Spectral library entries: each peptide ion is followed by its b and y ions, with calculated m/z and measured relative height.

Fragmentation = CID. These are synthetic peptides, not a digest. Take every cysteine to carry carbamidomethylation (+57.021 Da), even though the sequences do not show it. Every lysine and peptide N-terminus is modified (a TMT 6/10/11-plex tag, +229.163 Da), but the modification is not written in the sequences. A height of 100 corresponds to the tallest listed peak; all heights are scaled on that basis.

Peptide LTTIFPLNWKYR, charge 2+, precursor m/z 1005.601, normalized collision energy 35
moz=338.182 intensity=2 ion=y2
moz=343.254 intensity=14 ion=b1
moz=444.302 intensity=13 ion=b2
moz=545.350 intensity=38 ion=b3
moz=603.353 intensity=5 ion=y7++
moz=658.434 intensity=53 ion=b4
moz=676.887 intensity=3 ion=y8++
moz=695.440 intensity=5 ion=y3
moz=733.430 intensity=3 ion=y9++
moz=783.953 intensity=1 ion=y10++
moz=805.502 intensity=61 ion=b5
moz=834.477 intensity=10 ion=y11++
moz=837.013 intensity=6 ion=b10++
moz=881.519 intensity=9 ion=y4
moz=902.555 intensity=3 ion=b6
moz=918.545 intensity=14 ion=b11++
moz=995.562 intensity=4 ion=y5
moz=1015.639 intensity=2 ion=b7
moz=1108.646 intensity=4 ion=y6
moz=1129.682 intensity=5 ion=b8
moz=1205.699 intensity=100 ion=y7
moz=1315.761 intensity=3 ion=b9
moz=1352.768 intensity=86 ion=y8
moz=1465.852 intensity=20 ion=y9
moz=1566.899 intensity=19 ion=y10
moz=1667.947 intensity=35 ion=y11
moz=1673.019 intensity=2 ion=b10
moz=1836.082 intensity=9 ion=b11

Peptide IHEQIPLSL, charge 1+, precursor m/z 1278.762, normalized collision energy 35
moz=480.313 intensity=7 ion=b2
moz=609.356 intensity=15 ion=b3
moz=737.414 intensity=64 ion=b4
moz=850.498 intensity=100 ion=b5
moz=936.515 intensity=9 ion=y8
moz=947.551 intensity=3 ion=b6
moz=1060.635 intensity=13 ion=b7
moz=1147.667 intensity=15 ion=b8

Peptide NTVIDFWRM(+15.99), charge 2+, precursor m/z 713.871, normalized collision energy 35
moz=344.213 intensity=5 ion=b1
moz=445.261 intensity=5 ion=b2
moz=491.744 intensity=1 ion=y7++
moz=508.234 intensity=2 ion=y3
moz=544.329 intensity=10 ion=b3
moz=631.348 intensity=39 ion=b8++
moz=655.302 intensity=55 ion=y4
moz=657.413 intensity=10 ion=b4
moz=770.329 intensity=3 ion=y5
moz=772.440 intensity=100 ion=b5
moz=883.413 intensity=5 ion=y6
moz=919.509 intensity=10 ion=b6
moz=982.482 intensity=4 ion=y7
moz=1083.529 intensity=5 ion=y8
moz=1105.588 intensity=5 ion=b7

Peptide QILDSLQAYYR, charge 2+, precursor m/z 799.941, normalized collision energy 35
moz=338.182 intensity=1 ion=y2
moz=358.229 intensity=32 ion=b1
moz=450.732 intensity=2 ion=y7++
moz=471.313 intensity=23 ion=b2
moz=501.246 intensity=3 ion=y3
moz=564.788 intensity=1 ion=y9++
moz=572.283 intensity=7 ion=y4
moz=584.397 intensity=15 ion=b3
moz=621.330 intensity=1 ion=y10++
moz=699.424 intensity=93 ion=b4
moz=700.341 intensity=26 ion=y5
moz=786.456 intensity=10 ion=b5
moz=813.425 intensity=4 ion=y6
moz=899.540 intensity=12 ion=b6
moz=900.457 intensity=100 ion=y7
moz=1015.484 intensity=18 ion=y8
moz=1027.599 intensity=10 ion=b7
moz=1098.636 intensity=12 ion=b8
moz=1128.568 intensity=28 ion=y9
moz=1241.652 intensity=31 ion=y10
moz=1261.699 intensity=8 ion=b9
moz=1424.762 intensity=7 ion=b10

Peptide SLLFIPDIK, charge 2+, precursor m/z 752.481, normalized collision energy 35
moz=317.202 intensity=9 ion=b1
moz=376.276 intensity=11 ion=y1
moz=430.286 intensity=19 ion=b2
moz=489.360 intensity=82 ion=y2
moz=543.370 intensity=36 ion=b3
moz=604.387 intensity=4 ion=y3
moz=690.439 intensity=67 ion=b4
moz=701.440 intensity=100 ion=y4
moz=803.523 intensity=71 ion=b5
moz=814.524 intensity=21 ion=y5
moz=961.592 intensity=25 ion=y6
moz=1015.603 intensity=45 ion=b7
moz=1074.676 intensity=12 ion=y7
moz=1128.687 intensity=4 ion=b8
moz=1187.760 intensity=4 ion=y8

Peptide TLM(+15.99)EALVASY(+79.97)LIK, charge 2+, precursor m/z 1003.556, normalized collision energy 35
moz=331.218 intensity=13 ion=b1
moz=376.276 intensity=95 ion=y1
moz=444.302 intensity=20 ion=b2
moz=489.360 intensity=32 ion=y2
moz=591.337 intensity=12 ion=b3
moz=602.444 intensity=24 ion=y3
moz=643.870 intensity=1 ion=y9++
moz=708.391 intensity=1 ion=y10++
moz=720.380 intensity=33 ion=b4
moz=781.909 intensity=2 ion=y11++
moz=791.417 intensity=46 ion=b5
moz=838.451 intensity=9 ion=y12++
moz=845.474 intensity=29 ion=y4
moz=904.501 intensity=100 ion=b6
moz=932.506 intensity=84 ion=y5
moz=1003.570 intensity=3 ion=b7
moz=1074.607 intensity=45 ion=b8
moz=1102.611 intensity=83 ion=y7
moz=1161.639 intensity=11 ion=b9
moz=1215.695 intensity=44 ion=y8
moz=1286.732 intensity=48 ion=y9
moz=1404.668 intensity=5 ion=b10
moz=1415.775 intensity=10 ion=y10
moz=1517.752 intensity=16 ion=b11
moz=1562.810 intensity=9 ion=y11
moz=1630.836 intensity=39 ion=b12
moz=1675.894 intensity=7 ion=y12